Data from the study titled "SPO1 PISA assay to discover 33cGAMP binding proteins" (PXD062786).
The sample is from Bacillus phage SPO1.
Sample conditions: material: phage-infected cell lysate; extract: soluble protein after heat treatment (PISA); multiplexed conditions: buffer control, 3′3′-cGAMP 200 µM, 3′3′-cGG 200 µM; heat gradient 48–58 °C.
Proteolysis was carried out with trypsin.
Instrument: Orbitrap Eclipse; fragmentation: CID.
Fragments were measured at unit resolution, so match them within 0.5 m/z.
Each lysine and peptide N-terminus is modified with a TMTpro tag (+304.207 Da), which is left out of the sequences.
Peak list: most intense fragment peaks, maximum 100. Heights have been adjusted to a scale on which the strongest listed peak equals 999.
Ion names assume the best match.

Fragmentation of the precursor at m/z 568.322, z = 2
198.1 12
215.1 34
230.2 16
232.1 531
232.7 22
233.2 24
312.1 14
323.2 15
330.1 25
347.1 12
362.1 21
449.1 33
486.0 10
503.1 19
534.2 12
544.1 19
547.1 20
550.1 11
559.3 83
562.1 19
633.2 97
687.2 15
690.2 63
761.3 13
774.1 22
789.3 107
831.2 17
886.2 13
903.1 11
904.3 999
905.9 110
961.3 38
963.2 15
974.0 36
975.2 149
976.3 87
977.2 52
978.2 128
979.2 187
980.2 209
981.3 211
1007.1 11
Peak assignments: 232.1 -> y2, 774.1 -> y8, 362.1 -> b1, 449.1 -> b2, 633.2 -> b4, 690.2 -> b5, 789.3 -> b6, 904.3 -> b7, 961.3 -> b8, 330.1 -> y3-17, 559.3 -> precursor-18(2+)
Candidates, best first:
#1 GSLAGVDGR (99%)
Modifications: only the fixed ones
Share of listed intensity explained: 57%
Bond coverage: 7 of 8
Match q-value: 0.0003
Measured neutral mass: 1134.629 Da
Stretches of unproven order: L3-A4